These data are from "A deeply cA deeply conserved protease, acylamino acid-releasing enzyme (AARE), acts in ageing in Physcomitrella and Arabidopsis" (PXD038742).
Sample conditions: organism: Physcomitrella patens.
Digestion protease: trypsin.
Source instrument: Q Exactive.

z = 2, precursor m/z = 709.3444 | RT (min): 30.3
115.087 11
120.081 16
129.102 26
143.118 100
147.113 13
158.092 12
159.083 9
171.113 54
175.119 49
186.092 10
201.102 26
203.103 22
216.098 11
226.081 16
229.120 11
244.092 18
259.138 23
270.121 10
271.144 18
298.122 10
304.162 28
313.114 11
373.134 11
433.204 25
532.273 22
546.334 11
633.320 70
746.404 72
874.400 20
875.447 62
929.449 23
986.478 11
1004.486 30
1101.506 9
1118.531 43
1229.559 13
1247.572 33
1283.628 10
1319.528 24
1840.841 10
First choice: AVENEELTVEER, 0.99
Formula: C58H96N16O25 | Calculated mass: 1416.6733 Da | Matched intensity: 70% | Bonds covered: 10 of 11 | Protein: 14-3-3 domain-containing protein (LOC112280196, A9SZ47) | Protein positions: 34-45 | Residues whose order the peaks leave open: A1-V2
Matched peaks: a2 143.12 | y6 746.40 | y5 633.32 | y7 875.45 | b2 171.11 | y1 175.12 | y9 1118.53 | y10 1247.57 | y8 1004.49 | y2 304.16 | y3 433.20 | y4 532.27 | int(EN) 244.09 | int(EN-H2O) 226.08 | y10-H2O 1229.56 | y1-NH3 158.09 | int(VE) 229.12 | int(EN-CO) 216.10 | int(ENE) 373.13 | y8-H2O 986.48 | y9-NH3 1101.51